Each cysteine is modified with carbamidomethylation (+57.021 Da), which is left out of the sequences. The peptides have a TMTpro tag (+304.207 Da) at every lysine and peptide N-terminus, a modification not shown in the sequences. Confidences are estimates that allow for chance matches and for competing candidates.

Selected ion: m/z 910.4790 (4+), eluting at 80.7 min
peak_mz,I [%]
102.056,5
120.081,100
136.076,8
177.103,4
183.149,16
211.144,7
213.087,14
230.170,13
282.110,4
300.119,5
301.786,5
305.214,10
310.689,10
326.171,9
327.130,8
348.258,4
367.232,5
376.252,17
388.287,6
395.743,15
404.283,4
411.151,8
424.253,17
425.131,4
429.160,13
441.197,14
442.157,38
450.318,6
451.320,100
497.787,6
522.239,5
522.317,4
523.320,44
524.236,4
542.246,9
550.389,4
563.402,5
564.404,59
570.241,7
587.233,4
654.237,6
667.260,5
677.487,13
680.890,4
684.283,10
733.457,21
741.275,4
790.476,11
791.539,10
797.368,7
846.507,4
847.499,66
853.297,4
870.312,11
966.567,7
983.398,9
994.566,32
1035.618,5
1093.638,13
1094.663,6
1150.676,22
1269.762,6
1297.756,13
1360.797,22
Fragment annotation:
ion	m/z
y1	451.320
y2	564.404
y3	677.487
b1	376.252
b2	523.320
b4	733.457
b5	790.476
b6	847.499
b7	994.566
b8	1093.638
a1	348.258
a7	966.567
internal PL-CO	183.149
internal PL	211.144
internal PD	213.087
internal PDS-H2O	282.110
internal PDS	300.119
internal DIP	326.171
internal PDN	327.130
internal PDND	442.157
internal PDNDPD	654.237
F immonium	120.081
whole tag	305.214
Sequence: AFPLGGFVGFPDNDPDSDIPVDDRNLLK
Estimated confidence: highly likely, 90%
Also possible: -
Precursor error: -1.2 ppm
Share of listed intensity explained: 65%
Backbone bonds with an ion: 10 of 27
Neutral mass: 3637.887 Da
Stretches of unproven order: P3-L4, G9-N25

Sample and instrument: organism=Arabidopsis thaliana. Conditions of this sample: material: seedlings; medium: MS solid medium. Cleavage enzyme: trypsin. Note that the data were acquired on Q Exactive HF with HCD fragmentation.